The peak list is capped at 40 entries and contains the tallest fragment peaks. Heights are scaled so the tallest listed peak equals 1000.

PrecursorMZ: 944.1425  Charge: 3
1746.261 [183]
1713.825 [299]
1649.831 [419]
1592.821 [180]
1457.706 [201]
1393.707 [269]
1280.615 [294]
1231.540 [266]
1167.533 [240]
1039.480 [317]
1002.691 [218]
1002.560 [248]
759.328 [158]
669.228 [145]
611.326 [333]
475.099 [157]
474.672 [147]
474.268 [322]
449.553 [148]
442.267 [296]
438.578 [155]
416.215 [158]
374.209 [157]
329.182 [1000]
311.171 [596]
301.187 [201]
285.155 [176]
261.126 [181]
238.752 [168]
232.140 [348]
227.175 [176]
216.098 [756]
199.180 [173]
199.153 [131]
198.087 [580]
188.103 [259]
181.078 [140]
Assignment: NTIIIM[Oxidation]TSNIGAQLIQSEM[Oxidation]EHLEGR (prob. 90%)
PTMs: oxidation on M6 and oxidation on M19; Chemical formula: C118H200N34O42S2; Calculated mass: 2829.4001 Da; Matched intensity: 79%; Bonds covered: 9 of 24; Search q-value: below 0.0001; Precursor neutral mass: 2829.406 Da
Fragment annotation: y2 (232.140), y4 (474.268), y5 (611.326), y10 (1231.540), y12 (1457.706), y15 (1713.825), b2 (216.098), b3 (329.182), b4 (442.267), y9-CH4SO (1039.480), y10-CH4SO (1167.533), y11-CH4SO (1280.615), y12-CH4SO (1393.707), y15-CH4SO (1649.831), b2-H2O (198.087), b3-H2O (311.171), a2 (188.103), a3 (301.187), internal II-CO (199.180), internal II (227.175), internal IM[Oxidation] (261.126), internal NIG (285.155), internal IIM[Oxidation] (374.209), internal TSNI (416.215)

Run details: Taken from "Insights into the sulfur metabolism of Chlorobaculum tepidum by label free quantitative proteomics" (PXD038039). The sample is from Chlorobaculum tepidum TLS. Recorded for this sample: material: whole cell lysate; time: 40 hours post incubation. The sample was digested using trypsin. Fragmented using HCD.